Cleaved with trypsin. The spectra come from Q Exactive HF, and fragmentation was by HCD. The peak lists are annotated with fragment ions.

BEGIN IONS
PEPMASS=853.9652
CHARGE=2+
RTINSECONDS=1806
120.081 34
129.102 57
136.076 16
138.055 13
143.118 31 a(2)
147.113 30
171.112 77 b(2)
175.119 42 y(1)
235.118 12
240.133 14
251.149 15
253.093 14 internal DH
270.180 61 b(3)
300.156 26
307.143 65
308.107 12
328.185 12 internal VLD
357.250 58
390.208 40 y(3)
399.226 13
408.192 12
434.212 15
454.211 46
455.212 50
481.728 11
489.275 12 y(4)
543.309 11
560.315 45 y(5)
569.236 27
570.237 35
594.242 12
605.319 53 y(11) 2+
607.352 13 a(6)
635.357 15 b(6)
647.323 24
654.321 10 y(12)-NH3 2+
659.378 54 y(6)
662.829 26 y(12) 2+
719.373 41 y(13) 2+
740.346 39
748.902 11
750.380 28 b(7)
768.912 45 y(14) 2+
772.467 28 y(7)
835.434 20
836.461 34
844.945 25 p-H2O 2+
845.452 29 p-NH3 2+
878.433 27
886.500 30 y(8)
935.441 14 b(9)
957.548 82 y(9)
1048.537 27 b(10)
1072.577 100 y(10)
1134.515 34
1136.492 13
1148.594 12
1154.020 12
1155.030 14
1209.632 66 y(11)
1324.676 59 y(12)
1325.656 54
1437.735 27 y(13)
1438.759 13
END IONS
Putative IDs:
1) AVVLDHDANIVAVSQR | 0.99
PTMs: none | Elemental formula: C73H123N23O24 | Theoretical neutral mass: 1705.9111 Da | Precursor mass error: +2.8 ppm | Explained intensity: 55% | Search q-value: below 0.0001 | Order taken from the database: A1-V2, S14-Q15